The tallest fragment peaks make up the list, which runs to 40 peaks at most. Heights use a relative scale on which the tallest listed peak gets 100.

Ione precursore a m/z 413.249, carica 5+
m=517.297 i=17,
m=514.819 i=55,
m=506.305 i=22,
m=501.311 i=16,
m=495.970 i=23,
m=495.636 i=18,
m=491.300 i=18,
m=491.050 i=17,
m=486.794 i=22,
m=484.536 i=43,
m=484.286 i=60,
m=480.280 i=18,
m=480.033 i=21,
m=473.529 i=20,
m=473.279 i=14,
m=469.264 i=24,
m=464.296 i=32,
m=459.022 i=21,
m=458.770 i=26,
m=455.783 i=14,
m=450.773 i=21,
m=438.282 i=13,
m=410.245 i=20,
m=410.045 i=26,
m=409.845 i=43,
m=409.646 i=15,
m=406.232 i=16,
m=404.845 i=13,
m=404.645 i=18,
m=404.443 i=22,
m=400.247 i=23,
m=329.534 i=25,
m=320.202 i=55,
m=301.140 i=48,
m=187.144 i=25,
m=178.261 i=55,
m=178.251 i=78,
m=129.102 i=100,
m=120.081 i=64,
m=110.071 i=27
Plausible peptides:
* TIRTRKFMTNRLLQRK - 0.60
Neutral mass: 2061.209 Da
Assigned peaks:
464.296  y7++
514.819  y8++
469.264  b11+++
129.102  y1-H2O+
455.783  y7-NH3++
506.305  y8-NH3++
187.144  a2+
409.646  prec-H2O^5
409.845  prec-NH3^5
120.081  immonium F
410.045  prec-NH3^5 isotope
410.245  prec-NH3^5 2nd isotope

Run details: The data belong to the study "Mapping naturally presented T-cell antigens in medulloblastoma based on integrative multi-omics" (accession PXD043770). Source species: Homo sapiens. Proteolytic digestion was not part of the sample preparation. Instrument and fragmentation method: Orbitrap Fusion Lumos, HCD.